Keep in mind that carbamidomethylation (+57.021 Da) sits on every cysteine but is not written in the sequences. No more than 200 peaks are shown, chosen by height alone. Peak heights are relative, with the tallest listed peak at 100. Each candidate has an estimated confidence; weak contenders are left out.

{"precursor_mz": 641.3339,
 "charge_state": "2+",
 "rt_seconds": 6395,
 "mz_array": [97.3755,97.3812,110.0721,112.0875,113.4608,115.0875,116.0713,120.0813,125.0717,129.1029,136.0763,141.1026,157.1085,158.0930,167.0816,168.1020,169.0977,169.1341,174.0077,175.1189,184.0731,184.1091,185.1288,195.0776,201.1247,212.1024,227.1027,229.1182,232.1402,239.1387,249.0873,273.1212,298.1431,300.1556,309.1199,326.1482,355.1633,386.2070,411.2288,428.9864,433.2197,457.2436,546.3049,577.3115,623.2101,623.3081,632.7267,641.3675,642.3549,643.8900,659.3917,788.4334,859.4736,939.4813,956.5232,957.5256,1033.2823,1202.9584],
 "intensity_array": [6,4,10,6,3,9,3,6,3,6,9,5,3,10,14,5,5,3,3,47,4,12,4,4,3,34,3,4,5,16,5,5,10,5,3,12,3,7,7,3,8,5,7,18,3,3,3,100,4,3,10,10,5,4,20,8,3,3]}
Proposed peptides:
  PNNPAELISNGR (0.99)
Calculated monoisotopic mass: 1280.6473 Da; Error: +4.6 ppm; Cleavages seen: 9 of 11; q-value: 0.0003; Precursor neutral mass: 1280.653 Da; Termini: one end was not made by the enzyme; Order not fixed by the main ion series: P1-N2, S9-N10
Identified fragments:
imm R-NH3	112.0875
PA-CO internal	141.1026
y1-H2O	157.1085
y1-NH3	158.0930
PA internal	169.0977
y1	175.1189
a2	184.1091
b2-NH3	195.0776
IS internal	201.1247
b2	212.1024
y2	232.1402
PAE internal	298.1431
b3-NH3	309.1199
b3	326.1482
y7-NH3++	386.2070
PAEL internal	411.2288
y4	433.2197
y5	546.3049
y6	659.3917
y7	788.4334
y8	859.4736
y9-NH3	939.4813
y9	956.5232
y9 isotope	957.5256

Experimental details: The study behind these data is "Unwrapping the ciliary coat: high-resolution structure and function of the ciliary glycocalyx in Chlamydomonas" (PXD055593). organism=Chlamydomonas reinhardtii. Isolated cilia lysed in Tris/SDS buffer with sonication, 60 µg protein digested with trypsin and desalted; nano-LC on a 50 cm C18 column, Q Exactive HF, in-source collision-induced dissociation MS/MS for N-glycopeptide identification. Sample conditions: strain: M32; genotype: wild type; material: isolated cilia. Peptides were generated by digestion with trypsin. Acquired on Q Exactive HF with HCD.